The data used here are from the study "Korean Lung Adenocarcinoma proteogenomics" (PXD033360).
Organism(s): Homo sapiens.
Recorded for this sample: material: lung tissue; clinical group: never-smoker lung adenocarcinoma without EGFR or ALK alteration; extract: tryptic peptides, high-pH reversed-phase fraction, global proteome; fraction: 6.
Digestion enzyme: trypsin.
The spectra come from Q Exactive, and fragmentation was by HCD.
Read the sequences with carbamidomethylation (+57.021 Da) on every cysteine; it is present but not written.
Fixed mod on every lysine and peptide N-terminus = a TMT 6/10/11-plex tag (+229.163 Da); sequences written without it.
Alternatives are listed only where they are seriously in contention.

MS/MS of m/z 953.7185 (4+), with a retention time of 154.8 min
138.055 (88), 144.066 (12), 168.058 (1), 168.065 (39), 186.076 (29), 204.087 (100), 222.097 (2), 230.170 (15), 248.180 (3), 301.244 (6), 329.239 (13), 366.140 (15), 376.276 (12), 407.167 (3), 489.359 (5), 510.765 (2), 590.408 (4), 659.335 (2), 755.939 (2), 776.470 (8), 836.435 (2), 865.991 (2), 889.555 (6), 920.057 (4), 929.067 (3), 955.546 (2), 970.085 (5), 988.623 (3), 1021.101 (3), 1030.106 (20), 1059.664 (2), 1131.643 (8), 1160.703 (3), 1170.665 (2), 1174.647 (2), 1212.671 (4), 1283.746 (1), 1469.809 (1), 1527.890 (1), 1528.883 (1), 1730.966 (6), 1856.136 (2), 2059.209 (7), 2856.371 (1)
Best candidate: VPGNVTAVLGETLK plus an N-glycan near 1956 Da; its composition is open
Assignment confidence: fairly high, 90%
Ion assignments:
138.055,oxonium HexNAc fragment
144.066,oxonium HexNAc fragment
168.065,oxonium HexNAc-2H2O
186.076,oxonium HexNAc-H2O
204.087,oxonium HexNAc
230.170,intact tag
301.244,a1+
329.239,b1+
366.140,oxonium HexHexNAc
376.276,y1+
489.359,y2+
590.408,y3+
755.939,y13-NH3++
776.470,y5+
889.555,y6+
988.623,y7+
1030.106,Y1++
1059.664,y8+
1131.643,Y2++
1160.703,y9+
1212.671,Y3++
1527.890,y13+
1528.883,y13+ isotope
1856.136,Y0+
2059.209,Y1+